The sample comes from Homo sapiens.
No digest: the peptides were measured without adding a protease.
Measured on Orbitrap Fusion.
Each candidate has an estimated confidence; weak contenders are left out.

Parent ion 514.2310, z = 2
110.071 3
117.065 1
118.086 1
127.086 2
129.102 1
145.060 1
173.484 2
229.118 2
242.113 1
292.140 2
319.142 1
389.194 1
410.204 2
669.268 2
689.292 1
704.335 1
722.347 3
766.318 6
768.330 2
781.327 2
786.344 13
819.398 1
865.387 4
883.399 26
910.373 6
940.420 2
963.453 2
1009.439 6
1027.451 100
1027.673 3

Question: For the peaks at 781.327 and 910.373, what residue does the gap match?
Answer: Taking the difference yields 129.046, in agreement with glutamate (E), residue mass 129.043.

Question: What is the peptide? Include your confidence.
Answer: SGPPGHTM[Oxidation]EV (secure, 99%)

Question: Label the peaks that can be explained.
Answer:
110.071 → immonium H
117.065 → a2
118.086 → y1
145.060 → b2
229.118 → y2-H2O
242.113 → b3
292.140 → int(PGH)
389.194 → int(PPGH)
669.268 → int(PGHTM[Oxidation]E)
689.292 → y6
722.347 → y7-CH4SO
768.330 → y7-H2O
781.327 → b8
786.344 → y7
819.398 → y8-CH4SO
865.387 → y8-H2O
883.399 → y8
910.373 → b9
940.420 → y9
1027.451 → p

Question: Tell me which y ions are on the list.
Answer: y1, y6, y7, y8 and y9.

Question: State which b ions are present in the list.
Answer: b2, b3, b8 and b9.

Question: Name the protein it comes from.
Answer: Protein NDRG2 (NDRG2, Q9UN36), residues 360 to 369.